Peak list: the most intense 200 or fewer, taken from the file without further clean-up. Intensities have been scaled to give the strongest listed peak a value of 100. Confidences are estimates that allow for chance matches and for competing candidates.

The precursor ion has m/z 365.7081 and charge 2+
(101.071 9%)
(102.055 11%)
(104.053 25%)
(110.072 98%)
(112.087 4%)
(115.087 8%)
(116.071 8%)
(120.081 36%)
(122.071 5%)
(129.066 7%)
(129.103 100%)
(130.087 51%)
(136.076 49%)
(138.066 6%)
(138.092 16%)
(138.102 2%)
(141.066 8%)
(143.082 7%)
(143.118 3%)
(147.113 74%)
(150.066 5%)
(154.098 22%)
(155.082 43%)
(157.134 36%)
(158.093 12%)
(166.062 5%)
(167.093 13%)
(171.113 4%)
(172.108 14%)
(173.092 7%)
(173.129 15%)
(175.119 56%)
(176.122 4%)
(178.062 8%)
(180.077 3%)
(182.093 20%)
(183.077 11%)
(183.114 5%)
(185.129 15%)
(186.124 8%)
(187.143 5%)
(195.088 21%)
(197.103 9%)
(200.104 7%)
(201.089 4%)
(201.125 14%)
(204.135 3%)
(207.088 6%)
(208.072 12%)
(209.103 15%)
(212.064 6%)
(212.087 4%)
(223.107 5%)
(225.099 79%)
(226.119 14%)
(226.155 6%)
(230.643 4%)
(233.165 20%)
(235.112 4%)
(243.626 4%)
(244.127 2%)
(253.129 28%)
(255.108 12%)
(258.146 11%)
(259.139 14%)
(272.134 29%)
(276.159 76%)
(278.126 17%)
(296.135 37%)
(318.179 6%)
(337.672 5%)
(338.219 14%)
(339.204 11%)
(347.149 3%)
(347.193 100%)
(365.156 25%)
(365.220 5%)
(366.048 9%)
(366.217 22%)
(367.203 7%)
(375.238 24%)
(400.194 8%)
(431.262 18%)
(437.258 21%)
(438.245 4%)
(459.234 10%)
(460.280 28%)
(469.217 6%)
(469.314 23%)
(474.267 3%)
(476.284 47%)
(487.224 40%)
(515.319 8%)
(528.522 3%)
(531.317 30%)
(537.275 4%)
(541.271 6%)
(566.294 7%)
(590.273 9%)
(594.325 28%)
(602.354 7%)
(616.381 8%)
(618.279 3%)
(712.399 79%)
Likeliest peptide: unknown

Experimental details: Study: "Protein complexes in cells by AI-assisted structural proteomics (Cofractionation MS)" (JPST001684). The biological material was derived from Bacillus subtilis subsp. subtilis str. 168. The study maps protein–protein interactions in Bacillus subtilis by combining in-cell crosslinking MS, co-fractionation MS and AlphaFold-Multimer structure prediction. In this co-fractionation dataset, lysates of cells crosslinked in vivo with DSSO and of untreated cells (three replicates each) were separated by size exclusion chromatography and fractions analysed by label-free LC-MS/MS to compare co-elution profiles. The peptides result from digestion with trypsin. Instrument: Q Exactive.